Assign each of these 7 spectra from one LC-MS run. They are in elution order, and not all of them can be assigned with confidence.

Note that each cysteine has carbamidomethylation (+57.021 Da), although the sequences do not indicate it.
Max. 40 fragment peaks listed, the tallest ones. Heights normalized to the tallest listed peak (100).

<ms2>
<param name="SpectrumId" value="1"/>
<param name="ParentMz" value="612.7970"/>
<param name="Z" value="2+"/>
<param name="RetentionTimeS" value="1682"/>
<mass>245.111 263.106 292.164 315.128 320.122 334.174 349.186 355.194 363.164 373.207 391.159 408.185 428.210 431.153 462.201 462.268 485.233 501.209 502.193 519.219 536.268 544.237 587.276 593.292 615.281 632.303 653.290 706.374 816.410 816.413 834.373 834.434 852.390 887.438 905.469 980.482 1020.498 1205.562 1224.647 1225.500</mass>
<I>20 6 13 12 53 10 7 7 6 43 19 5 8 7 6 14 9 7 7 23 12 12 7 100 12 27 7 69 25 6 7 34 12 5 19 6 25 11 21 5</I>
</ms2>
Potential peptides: not identified

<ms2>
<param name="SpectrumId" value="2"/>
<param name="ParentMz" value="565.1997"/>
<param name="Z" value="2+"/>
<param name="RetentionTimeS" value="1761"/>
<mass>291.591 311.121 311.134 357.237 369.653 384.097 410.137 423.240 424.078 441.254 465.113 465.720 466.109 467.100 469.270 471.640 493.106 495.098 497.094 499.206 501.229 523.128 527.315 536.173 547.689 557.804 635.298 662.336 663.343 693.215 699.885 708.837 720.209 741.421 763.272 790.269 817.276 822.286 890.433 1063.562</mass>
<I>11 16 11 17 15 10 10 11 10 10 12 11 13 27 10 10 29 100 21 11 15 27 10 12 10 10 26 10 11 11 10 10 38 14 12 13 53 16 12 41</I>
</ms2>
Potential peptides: unknown

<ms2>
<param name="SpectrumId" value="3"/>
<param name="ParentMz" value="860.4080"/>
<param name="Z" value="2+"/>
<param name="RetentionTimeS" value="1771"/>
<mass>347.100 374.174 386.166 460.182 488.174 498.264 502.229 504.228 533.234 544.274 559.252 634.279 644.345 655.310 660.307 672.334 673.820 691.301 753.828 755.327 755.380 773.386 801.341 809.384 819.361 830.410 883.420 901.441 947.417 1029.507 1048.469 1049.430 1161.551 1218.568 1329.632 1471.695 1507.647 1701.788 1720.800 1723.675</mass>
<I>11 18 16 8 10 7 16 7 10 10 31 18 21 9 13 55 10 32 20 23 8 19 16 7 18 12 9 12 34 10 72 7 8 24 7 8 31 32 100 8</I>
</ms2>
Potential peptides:
1) [+42.0106]-M[+15.9949]ANVTVVGAQWGDEGK 40%
Peak assignments: y6 (691.301), y7 (819.361), y9 (947.417), b7 (773.386), b8 (830.410), b9 (901.441), b10 (1029.507), y7-H2O (801.341), b7-H2O (755.380), b9-H2O (883.420), internal WGDE (488.174)

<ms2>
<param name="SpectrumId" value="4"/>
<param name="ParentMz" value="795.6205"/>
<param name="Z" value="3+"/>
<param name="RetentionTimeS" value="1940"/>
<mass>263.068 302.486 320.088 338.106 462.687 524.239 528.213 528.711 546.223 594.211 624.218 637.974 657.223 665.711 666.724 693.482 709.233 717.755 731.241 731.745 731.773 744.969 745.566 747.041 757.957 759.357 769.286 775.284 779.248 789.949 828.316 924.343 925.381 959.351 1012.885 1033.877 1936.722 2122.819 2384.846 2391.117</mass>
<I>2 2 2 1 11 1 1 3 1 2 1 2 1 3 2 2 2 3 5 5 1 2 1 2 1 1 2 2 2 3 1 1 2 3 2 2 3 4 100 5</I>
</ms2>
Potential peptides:
1) DM[+15.9949]GMGNMHHGMDMPGMDMSMR 85%
Molecular formula: C90H145N29O31S8 | Protein: Multicopper oxidase PcoA (CCNA_01015, A0A0H3C598)
Peak assignments: y4 (524.239), y8 2+ (462.687), y9 2+ (528.213), y19 (2122.819), b2 (263.068), b3 (320.088), b12 2+ (665.711), b13 2+ (731.241), y17-NH3 2+ (959.351), b12-NH3 2+ (657.223), p-NH3 3+ (789.949), p (2384.846), b13 2+ M+1 (731.745)

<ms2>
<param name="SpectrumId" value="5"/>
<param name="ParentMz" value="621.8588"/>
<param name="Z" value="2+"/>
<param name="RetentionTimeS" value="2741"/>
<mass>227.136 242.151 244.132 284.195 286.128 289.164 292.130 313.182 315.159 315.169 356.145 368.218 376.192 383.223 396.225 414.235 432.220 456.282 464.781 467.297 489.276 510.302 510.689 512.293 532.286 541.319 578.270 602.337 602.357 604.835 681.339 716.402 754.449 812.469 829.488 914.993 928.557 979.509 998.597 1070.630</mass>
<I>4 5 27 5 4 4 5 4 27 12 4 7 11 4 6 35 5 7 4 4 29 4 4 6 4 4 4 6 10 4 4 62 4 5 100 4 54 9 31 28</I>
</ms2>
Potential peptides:
1) AKPSGSLLLSNR 65%
Peak assignments: y2 (289.164), y3 (376.192), y4 (489.276), y5 (602.357), b8 (754.449)

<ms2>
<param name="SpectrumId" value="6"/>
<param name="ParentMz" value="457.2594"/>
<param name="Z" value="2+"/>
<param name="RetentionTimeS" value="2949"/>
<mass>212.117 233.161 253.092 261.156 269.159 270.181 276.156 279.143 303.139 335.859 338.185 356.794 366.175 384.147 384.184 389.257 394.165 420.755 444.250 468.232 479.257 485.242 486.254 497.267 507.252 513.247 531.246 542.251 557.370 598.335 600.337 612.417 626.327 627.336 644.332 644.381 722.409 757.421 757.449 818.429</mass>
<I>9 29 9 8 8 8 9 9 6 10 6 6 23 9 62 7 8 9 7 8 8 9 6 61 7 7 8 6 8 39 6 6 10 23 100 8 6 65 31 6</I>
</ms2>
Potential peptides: no peptide assigned

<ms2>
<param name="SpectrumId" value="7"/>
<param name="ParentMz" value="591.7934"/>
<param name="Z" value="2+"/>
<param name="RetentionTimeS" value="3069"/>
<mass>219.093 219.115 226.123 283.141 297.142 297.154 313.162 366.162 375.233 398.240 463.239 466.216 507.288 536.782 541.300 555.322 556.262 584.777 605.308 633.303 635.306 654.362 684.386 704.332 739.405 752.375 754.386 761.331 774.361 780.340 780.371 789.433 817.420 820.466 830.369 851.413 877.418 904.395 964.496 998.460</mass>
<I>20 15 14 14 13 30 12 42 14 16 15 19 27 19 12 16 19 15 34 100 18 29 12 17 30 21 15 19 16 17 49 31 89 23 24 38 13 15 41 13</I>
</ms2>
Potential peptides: not identified

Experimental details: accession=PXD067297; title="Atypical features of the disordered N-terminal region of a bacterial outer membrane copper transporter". The sample under study is from Caulobacter vibrioides NA1000. Conditions of this sample: strain: NA1000; medium: PYE. Digestion of the proteins employed trypsin. Note that the instrument was timsTOF Pro.